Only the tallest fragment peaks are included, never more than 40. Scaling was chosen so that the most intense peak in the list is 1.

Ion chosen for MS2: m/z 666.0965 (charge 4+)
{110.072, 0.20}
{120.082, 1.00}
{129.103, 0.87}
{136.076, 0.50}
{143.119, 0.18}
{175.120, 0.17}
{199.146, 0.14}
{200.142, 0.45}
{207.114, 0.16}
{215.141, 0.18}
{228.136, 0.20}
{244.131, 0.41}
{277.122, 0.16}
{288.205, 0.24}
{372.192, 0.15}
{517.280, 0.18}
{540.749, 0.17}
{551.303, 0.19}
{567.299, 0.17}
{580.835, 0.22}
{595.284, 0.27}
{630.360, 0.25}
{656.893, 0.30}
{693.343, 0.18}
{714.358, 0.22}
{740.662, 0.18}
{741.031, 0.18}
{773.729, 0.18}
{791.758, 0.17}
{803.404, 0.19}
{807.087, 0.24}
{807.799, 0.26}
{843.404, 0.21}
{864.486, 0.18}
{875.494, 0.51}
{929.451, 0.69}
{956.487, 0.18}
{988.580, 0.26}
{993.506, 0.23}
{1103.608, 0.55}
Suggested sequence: SGVVVSFKPFLDYHEIEYAGFTR
Chance of being right: 0.90
PTMs: none
Formula: C126H181N29O35
Calculated mass: 2660.3275 Da
Mass error: +11.0 ppm
Bond coverage: 10 of 22
Protein: Uncharacterized protein (C3Y92_20585, A0A4P6HS23)
Residues: 75-97
Neutral mass: 2660.357 Da
Order not shown by the fragments: S1-V3, V5-F7, P9-D12, Y13-E15, A19-T22
Identified fragments:
120.08 → imm. F
929.45 → y15++
136.08 → imm. Y
244.13 → b3
993.51 → y16++
714.36 → y6
843.40 → y7
110.07 → imm. H
551.30 → y5
693.34 → y11++
956.49 → y8
773.73 → y19+++
175.12 → y1

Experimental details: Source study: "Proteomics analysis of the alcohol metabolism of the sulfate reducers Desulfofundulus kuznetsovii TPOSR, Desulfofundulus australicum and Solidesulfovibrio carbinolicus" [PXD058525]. Sample details: material: cells; genotype: wild type; treatment: electron donor: methanol; dose: 20 mM; medium: sulfate basal medium with cobalt and vitamin B12; time: mid-exponential phase. Protein cleavage by trypsin. Mass spectrometer Orbitrap Exploris 480, fragmentation HCD.